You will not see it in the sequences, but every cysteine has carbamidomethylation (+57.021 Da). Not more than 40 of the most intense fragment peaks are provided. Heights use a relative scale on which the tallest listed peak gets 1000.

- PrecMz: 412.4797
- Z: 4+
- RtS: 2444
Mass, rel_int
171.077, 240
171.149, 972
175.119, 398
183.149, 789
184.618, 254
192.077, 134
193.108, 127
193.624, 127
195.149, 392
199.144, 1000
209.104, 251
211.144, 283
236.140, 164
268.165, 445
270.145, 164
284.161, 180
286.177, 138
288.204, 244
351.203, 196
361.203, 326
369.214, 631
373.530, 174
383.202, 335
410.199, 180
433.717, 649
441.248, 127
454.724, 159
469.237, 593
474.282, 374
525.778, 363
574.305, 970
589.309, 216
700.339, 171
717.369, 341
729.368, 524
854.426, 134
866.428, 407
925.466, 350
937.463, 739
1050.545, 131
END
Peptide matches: {"VVSTLPIT[-18.0106]HQDWLR": "very likely"}
Mods: dehydration on T8
Chemical formula: C76H119N21O20
Calculated mass: 1645.8940 Da
Error: -2.6 ppm
Matched intensity: 64%
Bonds covered: 11 of 13
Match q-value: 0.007
Precursor neutral mass: 1645.890 Da
Peak identities: 175.119 y(1) | 288.204 y(2) | 474.282 y(3) | 589.309 y(4) | 717.369 y(5) | 854.426 y(6) | 937.463 y(7) | 469.237 y(7)++ | 1050.545 y(8) | 525.778 y(8)++ | 574.305 y(9)++ | 383.202 y(9)+++ | 199.144 b(2) | 286.177 b(3) | 700.339 y(5)-NH3 | 268.165 b(3)-H2O | 369.214 b(4)-H2O | 171.149 a(2) | 183.149 int. LP-CO | 211.144 int. LP

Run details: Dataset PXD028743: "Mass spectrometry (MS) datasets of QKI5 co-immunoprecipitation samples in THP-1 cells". The material is from Homo sapiens. Conditions of this sample: strain: THP-1; material: nuclear lysate; treatment: anti-QKI5 immunoprecipitation. The peptides result from digestion with trypsin. Run on Q Exactive, fragmented with HCD.